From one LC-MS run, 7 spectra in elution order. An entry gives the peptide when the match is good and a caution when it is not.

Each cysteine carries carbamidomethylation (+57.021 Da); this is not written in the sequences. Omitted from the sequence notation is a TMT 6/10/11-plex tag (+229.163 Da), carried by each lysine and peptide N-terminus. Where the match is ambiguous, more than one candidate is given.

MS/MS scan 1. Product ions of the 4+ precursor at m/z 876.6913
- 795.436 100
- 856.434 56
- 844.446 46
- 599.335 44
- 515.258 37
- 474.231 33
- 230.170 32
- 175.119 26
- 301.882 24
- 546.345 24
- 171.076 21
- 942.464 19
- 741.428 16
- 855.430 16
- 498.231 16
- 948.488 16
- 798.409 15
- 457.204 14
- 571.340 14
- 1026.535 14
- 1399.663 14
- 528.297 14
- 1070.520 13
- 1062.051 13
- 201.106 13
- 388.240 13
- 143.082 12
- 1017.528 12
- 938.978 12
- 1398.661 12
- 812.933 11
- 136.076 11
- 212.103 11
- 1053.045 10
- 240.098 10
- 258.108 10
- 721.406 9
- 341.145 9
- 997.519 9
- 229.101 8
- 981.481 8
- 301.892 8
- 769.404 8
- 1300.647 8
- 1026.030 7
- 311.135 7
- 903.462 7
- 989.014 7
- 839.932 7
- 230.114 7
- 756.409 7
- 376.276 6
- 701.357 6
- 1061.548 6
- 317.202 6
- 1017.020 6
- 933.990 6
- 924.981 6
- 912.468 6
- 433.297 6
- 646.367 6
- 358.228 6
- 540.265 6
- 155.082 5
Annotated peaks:
  175.119 y1
  212.103 internal GPG
  230.170 whole tag
  240.098 internal GEA-H2O
  258.108 internal GEA
  457.204 y4-NH3
  474.231 y4
  528.297 b4
  571.340 a5
  599.335 b5
  701.357 y7
  769.404 b7
  798.409 y8
  839.932 b14-NH3++
  855.430 y9
  903.462 b16-H2O++
  912.468 b16++
  938.978 b17-H2O++
  942.464 y10
  981.481 b9
  989.014 b18-NH3++
  997.519 b18++
  1017.020 b19-H2O++
  1017.528 b19-H2O++ 13C
  1026.030 b19++
  1026.535 b19++ 13C
  1061.548 b20++
  1062.051 b20++ 13C
  1070.520 y12
Proposed peptide: GPSGAP(+15.99)GPDGNKGEAGAVGAPGSAGASGPGGLP(+15.99)GER
Chance of being right: 0.40
Other contenders: nothing close

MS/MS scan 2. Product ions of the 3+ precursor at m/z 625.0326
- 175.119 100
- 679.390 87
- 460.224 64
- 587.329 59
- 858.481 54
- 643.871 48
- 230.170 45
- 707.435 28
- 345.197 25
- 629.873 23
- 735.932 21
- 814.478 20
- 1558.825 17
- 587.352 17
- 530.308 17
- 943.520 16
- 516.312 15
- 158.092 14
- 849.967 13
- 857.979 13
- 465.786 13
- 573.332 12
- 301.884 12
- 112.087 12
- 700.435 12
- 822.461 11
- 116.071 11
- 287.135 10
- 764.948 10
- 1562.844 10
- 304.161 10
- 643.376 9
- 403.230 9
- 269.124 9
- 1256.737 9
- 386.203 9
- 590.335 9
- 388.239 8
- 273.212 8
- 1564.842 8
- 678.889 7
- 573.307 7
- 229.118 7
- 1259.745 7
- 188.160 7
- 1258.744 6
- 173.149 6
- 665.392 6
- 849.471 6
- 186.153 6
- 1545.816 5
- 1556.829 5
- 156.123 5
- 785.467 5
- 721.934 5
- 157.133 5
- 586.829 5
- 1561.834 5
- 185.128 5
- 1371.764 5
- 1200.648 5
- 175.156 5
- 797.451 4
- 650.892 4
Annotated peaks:
  112.087 R-NH3 immonium
  157.133 internal IA-CO
  158.092 y1-NH3
  175.119 y1
  185.128 internal IA
  229.118 internal DL
  230.170 whole tag
  287.135 y2-NH3
  304.161 y2
  345.197 b1
  386.203 y3-NH3
  403.230 y3
  460.224 b2
  465.786 b4++
  516.312 y4
  530.308 b5++
  573.307 b3
  587.329 b6++
  587.352 y5
  643.871 b7++
  650.892 y9++
  679.390 b8++
  700.435 y6
  707.435 y10++
  735.932 b9++
  764.948 y11++
  785.467 b10++
  797.451 y7-NH3
  814.478 y7
  943.520 y8
Proposed peptide: DDLKENIAIVER
Chance of being right: 0.99
Other contenders: nothing close
Elemental formula: C76[13C]8H143N19[15N]2O26
Theoretical neutral mass: 1872.0722 Da
Explained intensity: 68%
Cleavage: one end was not made by the enzyme

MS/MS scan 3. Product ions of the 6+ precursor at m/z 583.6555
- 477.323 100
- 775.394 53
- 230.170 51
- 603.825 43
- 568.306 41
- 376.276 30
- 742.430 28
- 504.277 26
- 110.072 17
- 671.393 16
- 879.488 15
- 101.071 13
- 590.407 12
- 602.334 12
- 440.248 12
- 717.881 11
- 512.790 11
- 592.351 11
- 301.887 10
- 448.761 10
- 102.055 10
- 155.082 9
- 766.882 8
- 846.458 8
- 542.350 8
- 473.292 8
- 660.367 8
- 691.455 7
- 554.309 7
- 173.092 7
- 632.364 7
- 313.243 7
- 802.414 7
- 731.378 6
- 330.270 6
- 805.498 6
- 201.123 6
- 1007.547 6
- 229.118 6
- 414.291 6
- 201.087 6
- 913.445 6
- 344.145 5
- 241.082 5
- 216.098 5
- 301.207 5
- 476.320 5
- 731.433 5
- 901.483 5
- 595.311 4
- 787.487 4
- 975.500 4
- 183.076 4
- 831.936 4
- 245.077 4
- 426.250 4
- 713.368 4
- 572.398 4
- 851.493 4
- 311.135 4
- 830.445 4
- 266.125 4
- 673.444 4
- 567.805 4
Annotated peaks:
  101.071 Q immonium
  102.055 E immonium
  110.072 H immonium
  173.092 internal EA-CO
  183.076 internal EA-H2O
  201.087 internal EA
  201.123 internal LD-CO
  216.098 internal NT
  229.118 internal LD
  230.170 whole tag
  245.077 internal ED
  266.125 internal HQ
  301.207 b1
  344.145 internal LDD
  376.276 y1
  414.291 b2
  440.248 b6++
  473.292 internal DK
  477.323 y2
  504.277 b7++
  542.350 b3
  568.306 b8++
  572.398 y3-H2O
  590.407 y3
  595.311 b9-NH3++
  602.334 internal EDK
  603.825 b9++
  660.367 b10++
  671.393 b4
  673.444 y4-H2O
  691.455 y4
  717.881 b11++
  731.378 internal EEDK
  742.430 b5
  766.882 b12-NH3++
  775.394 b12++
  787.487 y5-H2O
  805.498 y5
  831.936 b13++
  851.493 a6
  879.488 b6
  1007.547 b7
Proposed peptide: ALQEAHQQALDDLQAEEDKVNTLTK selected as M+1
Chance of being right: 0.99
Other contenders: nothing close
Elemental formula: C142[13C]12H254N37[15N]3O51
Theoretical neutral mass: 3494.8825 Da
Explained intensity: 82%

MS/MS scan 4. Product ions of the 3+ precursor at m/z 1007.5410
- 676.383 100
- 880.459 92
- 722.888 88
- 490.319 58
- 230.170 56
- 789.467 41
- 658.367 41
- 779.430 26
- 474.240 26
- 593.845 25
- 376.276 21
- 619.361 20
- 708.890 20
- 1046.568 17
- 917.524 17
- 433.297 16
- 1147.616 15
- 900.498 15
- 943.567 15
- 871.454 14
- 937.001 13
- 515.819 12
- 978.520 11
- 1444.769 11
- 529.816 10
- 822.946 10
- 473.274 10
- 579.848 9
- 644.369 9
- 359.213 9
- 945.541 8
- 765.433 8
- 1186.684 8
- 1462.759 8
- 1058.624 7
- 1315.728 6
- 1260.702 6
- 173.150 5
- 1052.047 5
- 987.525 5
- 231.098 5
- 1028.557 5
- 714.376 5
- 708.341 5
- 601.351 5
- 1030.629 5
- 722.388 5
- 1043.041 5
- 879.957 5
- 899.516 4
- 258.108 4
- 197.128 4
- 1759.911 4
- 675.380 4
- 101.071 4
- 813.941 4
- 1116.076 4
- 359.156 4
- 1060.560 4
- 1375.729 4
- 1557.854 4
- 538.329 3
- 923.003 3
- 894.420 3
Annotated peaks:
  101.071 Q immonium
  230.170 whole tag
  231.098 internal TE
  258.108 internal QE
  359.156 internal TEQ
  359.213 b1
  376.276 y1
  433.297 y2
  473.274 b4++
  474.240 b2
  490.319 y3
  529.816 b5++
  593.845 b6++
  601.351 y4-H2O
  619.361 y4
  658.367 b7++
  676.383 y5
  714.376 b8-NH3++
  722.888 b8++
  779.430 b9++
  789.467 y6
  813.941 b10-H2O++
  822.946 b10++
  871.454 b11-H2O++
  880.459 b11++
  899.516 y7-H2O
  900.498 y7-NH3
  917.524 y7
  937.001 b12++
  945.541 b4
  978.520 b13-H2O++
  987.525 b13++
  1028.557 y8-H2O
  1030.629 a5
  1043.041 b14-H2O++
  1046.568 y8
  1052.047 b14++
  1058.624 b5
  1116.076 b15++
  1147.616 y9
  1186.684 b6
  1260.702 y10
  1315.728 b7
  1375.729 y11
  1444.769 b8
  1462.759 y12
  1557.854 b9
  1759.911 b11
Proposed peptide: EN(+0.98)KNLQEEISDLTEQLGEGGK selected as M+1
Chance of being right: 0.90
Other contenders: nothing close
Elemental formula: C120[13C]12H218N29[15N]3O47
Theoretical neutral mass: 3018.5966 Da
Explained intensity: 89%

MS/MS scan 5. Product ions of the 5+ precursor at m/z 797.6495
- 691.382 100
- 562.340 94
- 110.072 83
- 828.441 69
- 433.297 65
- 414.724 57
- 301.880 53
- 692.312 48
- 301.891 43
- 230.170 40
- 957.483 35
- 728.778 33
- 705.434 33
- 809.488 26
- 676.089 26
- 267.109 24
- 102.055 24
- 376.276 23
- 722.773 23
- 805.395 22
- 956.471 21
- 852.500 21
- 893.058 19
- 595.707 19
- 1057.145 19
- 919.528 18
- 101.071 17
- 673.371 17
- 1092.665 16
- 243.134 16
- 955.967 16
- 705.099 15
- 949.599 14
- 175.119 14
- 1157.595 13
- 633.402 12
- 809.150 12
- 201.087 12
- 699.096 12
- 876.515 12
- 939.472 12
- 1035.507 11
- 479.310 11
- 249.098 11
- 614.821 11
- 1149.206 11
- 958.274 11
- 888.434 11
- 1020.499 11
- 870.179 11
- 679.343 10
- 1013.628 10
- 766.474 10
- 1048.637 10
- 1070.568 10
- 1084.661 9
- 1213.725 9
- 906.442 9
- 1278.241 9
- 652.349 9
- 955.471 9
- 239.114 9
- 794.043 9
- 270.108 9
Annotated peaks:
  101.071 Q immonium
  102.055 E immonium
  110.072 H immonium
  201.087 internal EA
  230.170 whole tag
  239.114 internal EH-CO
  243.134 internal LE
  249.098 internal EH-H2O
  267.109 internal EH
  376.276 y1
  414.724 y5++
  433.297 y2
  479.310 b4++
  562.340 y3
  595.707 b9+++
  614.821 y9++
  633.402 b10+++
  673.371 y4-H2O
  676.089 b11+++
  679.343 y10++
  691.382 y4
  705.099 b12+++
  705.434 b12+++ 13C
  728.778 b13+++
  766.474 b14+++
  794.043 prec-NH3^5
  809.488 b15+++
  828.441 y5
  852.500 b16+++
  893.058 b9++
  939.472 y6-H2O
  949.599 b10++
  957.483 y6
  1013.628 b11++
  1048.637 b12-NH3++
  1057.145 b12++
  1070.568 y7
  1092.665 b13++
  1149.206 b14++
  1157.595 y8
  1213.725 b15++
  1278.241 b16++
Proposed peptide: KQLEVEKLELQSALEEAEASLEHEEGK selected as M+1
Chance of being right: 0.99
Other contenders: nothing close
Elemental formula: C163[13C]16H296N38[15N]4O58
Theoretical neutral mass: 3982.1922 Da
Explained intensity: 73%

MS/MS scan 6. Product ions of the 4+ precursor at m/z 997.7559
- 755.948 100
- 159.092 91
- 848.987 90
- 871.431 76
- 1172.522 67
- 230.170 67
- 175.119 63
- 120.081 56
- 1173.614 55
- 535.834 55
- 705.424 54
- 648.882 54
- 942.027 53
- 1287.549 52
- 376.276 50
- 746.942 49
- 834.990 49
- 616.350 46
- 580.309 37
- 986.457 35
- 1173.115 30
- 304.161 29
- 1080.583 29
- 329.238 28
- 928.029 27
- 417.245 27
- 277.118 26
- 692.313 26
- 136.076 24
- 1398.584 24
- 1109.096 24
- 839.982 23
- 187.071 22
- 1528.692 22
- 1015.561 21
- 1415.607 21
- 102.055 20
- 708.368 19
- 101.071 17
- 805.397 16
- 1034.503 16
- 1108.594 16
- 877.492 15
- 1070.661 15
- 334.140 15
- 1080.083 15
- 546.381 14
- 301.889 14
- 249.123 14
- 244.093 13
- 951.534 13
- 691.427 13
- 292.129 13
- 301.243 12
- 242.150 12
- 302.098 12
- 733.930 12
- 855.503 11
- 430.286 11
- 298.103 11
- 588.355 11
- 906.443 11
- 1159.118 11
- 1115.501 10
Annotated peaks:
  101.071 Q immonium
  102.055 E immonium
  120.081 F immonium
  136.076 Y immonium
  159.092 W immonium
  175.119 y1
  187.071 internal GE
  230.170 whole tag
  242.150 internal LQ
  244.093 internal QD
  249.123 internal FE-CO
  277.118 internal FE
  292.129 internal YQ
  301.243 a1
  302.098 internal DGE
  304.161 y2
  329.238 b1
  334.140 internal FEG
  417.245 y3
  430.286 b2
  535.834 b6++
  580.309 y4
  588.355 a4
  616.350 b4
  648.882 b8++
  705.424 b9++
  708.368 y5
  746.942 b10-H2O++
  755.948 b10++
  839.982 b11-H2O++
  848.987 b11++
  871.431 y6
  942.027 b12++
  986.457 y7
  1015.561 b13++
  1070.661 b6
  1080.083 b14++
  1080.583 b14++ 13C
  1108.594 b15++
  1109.096 b15++ 13C
  1115.501 y8
  1172.522 y9
  1173.115 b16++
  1173.614 b16++ 13C
  1287.549 y10
  1398.584 y11-NH3
  1415.607 y11
  1528.692 y12
Proposed peptide: VTGEPKPEITWWFEGEILQDGEDYQYIER selected as M+2
Chance of being right: 0.99
Other contenders: nothing close
Elemental formula: C178[13C]8H271N39[15N]2O56
Theoretical neutral mass: 3984.9827 Da
Explained intensity: 84%

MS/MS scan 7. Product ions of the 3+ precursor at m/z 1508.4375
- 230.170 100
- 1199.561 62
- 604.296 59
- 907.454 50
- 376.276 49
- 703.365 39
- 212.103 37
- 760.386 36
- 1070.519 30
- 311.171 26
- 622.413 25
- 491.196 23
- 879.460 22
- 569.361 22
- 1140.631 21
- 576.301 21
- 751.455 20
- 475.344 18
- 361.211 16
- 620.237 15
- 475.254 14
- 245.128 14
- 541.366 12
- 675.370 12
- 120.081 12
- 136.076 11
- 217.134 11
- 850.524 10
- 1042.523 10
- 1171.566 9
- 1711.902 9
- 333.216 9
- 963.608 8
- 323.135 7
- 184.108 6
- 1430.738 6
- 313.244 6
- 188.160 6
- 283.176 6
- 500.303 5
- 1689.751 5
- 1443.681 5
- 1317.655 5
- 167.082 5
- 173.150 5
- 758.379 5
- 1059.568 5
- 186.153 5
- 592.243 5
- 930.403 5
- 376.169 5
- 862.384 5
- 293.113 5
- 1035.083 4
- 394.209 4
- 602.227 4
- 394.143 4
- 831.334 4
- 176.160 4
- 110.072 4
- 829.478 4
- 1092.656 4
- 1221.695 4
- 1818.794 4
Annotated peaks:
  120.081 F immonium
  136.076 Y immonium
  184.108 internal PN-CO
  212.103 internal PN
  217.134 internal PF-CO
  230.170 whole tag
  245.128 internal PF
  293.113 internal YE
  311.171 internal PNV
  333.216 a1
  361.211 b1
  376.169 internal PFM
  376.276 y1
  394.143 internal FMD
  475.254 b2
  475.344 y2
  491.196 internal PFMD
  569.361 internal PNK
  576.301 a3
  604.296 b3
  620.237 internal PFMDE
  622.413 y3
  675.370 a4
  703.365 b4
  751.455 y4
  760.386 b5
  829.478 internal PNKPY
  850.524 y5
  879.460 a6
  907.454 b6
  963.608 y6
  1035.083 y13++
  1042.523 a7
  1070.519 b7
  1092.656 y7
  1140.631 y15++
  1171.566 a8
  1199.561 b8
  1221.695 y8
  1443.681 b10
  1689.751 b12
  1711.902 y12
  1818.794 b13
Proposed peptide: MNEVGFYEPFMDEPNVIPNKPYTEEELVEFVK selected as M+2
Chance of being right: 0.98
Other contenders: nothing close
Elemental formula: C200[13C]12H317N40[15N]3O61S2
Theoretical neutral mass: 4520.2780 Da
Explained intensity: 88%

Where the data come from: organism=Mus musculus. Sample conditions: material: heart; mixed conditions: sexes and strains or genotypes in one TMT set; fraction: 3. Proteins were digested with trypsin. Tandem mass spectra were obtained on Q Exactive HF by means of HCD fragmentation.